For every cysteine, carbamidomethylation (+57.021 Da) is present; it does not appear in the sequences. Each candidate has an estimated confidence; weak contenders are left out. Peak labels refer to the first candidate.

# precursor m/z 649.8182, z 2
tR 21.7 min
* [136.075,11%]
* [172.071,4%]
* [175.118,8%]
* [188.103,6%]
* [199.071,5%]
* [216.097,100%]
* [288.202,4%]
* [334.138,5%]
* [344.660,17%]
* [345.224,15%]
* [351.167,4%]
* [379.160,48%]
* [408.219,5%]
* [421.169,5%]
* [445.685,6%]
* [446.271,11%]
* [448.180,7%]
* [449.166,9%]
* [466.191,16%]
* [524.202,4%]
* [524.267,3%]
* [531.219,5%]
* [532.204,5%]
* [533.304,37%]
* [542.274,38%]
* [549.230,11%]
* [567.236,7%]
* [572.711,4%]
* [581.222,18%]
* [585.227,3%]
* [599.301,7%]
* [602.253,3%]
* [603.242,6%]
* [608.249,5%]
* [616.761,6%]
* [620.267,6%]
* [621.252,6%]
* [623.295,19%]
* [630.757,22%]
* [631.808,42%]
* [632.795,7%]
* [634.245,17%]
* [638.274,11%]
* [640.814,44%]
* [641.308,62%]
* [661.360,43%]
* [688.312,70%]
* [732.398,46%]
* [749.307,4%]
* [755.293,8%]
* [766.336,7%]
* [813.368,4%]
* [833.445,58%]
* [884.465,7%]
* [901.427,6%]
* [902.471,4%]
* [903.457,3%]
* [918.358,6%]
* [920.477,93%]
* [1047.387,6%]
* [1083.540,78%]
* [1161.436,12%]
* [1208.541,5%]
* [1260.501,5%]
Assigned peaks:
175.118,y1+ +R
288.202,y2+ +L
345.224,y3+ +G
446.271,y4+ +T
533.304,y5+ +S
661.360,y6+ +Q
732.398,y7+ +A
833.445,y8+ +T
920.477,y9+ +S
1083.540,y10+ +Y
542.274,y10++
599.301,y11++ +N
216.097,b2+ +TN
379.160,b3+ +Y
466.191,b4+ +S
567.236,b5+ +T
638.274,b6+ +A
766.336,b7+ +Q
408.219,y8-H2O++
902.471,y9-H2O+
903.457,y9-NH3+
199.071,b2-NH3+
448.180,b4-H2O+
449.166,b4-NH3+
549.230,b5-H2O+
620.267,b6-H2O+
621.252,b6-NH3+
749.307,b7-NH3+
188.103,a2+
351.167,a3+
640.814,precursor-H2O++
641.308,precursor-NH3++
136.075,imm. Y
Peptide matches:
* TNYSTAQSTGLR: secure
Mods: none
Chemical formula: C53H87N17O21
Calculated monoisotopic mass: 1297.6262 Da
Matched intensity: 71%
Measured neutral mass: 1297.622 Da
Stretches of unproven order: none
Further peaks fit a co-eluting peptide: SSEHENAYENVPEEEGK (3+, m/z 649.94): y6+ 688.312, b7+ 755.293, y8+ 901.427, b8+ 918.358, b10+ 1161.436, b11+ 1260.501

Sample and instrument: Sample conditions: run type: standard. Precursors were fragmented using HCD. The sample consists of synthetic peptides.